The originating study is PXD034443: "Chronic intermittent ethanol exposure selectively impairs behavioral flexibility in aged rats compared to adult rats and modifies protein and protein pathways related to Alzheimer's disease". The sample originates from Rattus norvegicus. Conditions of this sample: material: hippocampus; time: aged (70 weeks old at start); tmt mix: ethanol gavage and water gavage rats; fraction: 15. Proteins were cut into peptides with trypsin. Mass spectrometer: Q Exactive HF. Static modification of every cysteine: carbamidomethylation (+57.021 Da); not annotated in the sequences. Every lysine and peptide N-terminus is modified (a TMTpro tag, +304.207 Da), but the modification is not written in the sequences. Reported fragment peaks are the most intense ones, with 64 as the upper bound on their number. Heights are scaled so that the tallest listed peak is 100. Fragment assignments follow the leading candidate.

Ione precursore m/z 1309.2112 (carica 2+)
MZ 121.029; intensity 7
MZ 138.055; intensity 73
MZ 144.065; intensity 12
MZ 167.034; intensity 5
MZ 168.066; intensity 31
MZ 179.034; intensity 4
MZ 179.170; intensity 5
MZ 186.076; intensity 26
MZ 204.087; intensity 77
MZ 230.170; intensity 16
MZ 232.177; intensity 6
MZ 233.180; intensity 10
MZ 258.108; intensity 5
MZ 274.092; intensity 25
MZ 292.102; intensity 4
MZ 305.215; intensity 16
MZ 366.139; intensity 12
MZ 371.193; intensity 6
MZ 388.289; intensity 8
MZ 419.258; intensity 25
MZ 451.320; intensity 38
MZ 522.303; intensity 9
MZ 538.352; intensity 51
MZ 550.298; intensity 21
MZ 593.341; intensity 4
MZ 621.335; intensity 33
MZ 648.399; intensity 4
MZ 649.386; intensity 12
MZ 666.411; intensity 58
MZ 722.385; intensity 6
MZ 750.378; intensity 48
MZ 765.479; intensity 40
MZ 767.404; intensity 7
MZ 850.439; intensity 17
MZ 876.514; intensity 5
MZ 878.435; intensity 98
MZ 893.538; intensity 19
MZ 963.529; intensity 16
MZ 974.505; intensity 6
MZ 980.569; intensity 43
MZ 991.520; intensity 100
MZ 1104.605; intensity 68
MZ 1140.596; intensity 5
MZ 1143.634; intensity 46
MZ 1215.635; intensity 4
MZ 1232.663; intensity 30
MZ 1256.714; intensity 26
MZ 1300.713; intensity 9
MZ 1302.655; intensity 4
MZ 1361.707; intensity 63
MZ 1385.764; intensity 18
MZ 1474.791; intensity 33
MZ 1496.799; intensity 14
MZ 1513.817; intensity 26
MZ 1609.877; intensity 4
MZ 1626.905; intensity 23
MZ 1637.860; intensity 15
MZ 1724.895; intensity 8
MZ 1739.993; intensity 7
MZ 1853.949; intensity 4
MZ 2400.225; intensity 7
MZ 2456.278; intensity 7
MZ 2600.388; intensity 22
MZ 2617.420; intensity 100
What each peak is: 451.32 = y(1) +K | 538.35 = y(2) +S | 666.41 = y(3) +Q | 765.48 = y(4) +V | 893.54 = y(5) +Q | 980.57 = y(6) +S | 1143.63 = y(7) +Y | 1256.71 = y(8) +I | 1385.76 = y(9) +E | 1513.82 = y(10) +Q | 1626.91 = y(11) +I | 1739.99 = y(12) +I | 419.26 = b(1) +N | 550.30 = b(2) +M | 621.34 = b(3) +A | 750.38 = b(4) +E | 878.44 = b(5) +Q | 991.52 = b(6) +I | 1104.61 = b(7) +I | 1232.66 = b(8) +Q | 1361.71 = b(9) +E | 1474.79 = b(10) +I | 1637.86 = b(11) +Y | 1724.90 = b(12) +S | 648.40 = y(3)-H2O | 649.39 = y(3)-NH3 | 876.51 = y(5)-NH3 | 1496.80 = y(10)-NH3 | 1609.88 = y(11)-NH3 | 1215.64 = b(8)-NH3 | 522.30 = a(2) | 593.34 = a(3) | 722.39 = a(4) | 850.44 = a(5) | 963.53 = a(6) | 2617.42 = precursor | 258.11 = internal EQ | 371.19 = internal EQI | 305.22 = tag ion
Top candidate: NMAEQIIQEIYSQVQSK [0.99]
Mods: only the fixed ones | Matched intensity: 75% | Backbone bonds with an ion: 16 of 16 | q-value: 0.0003 | Taxon: Rattus norvegicus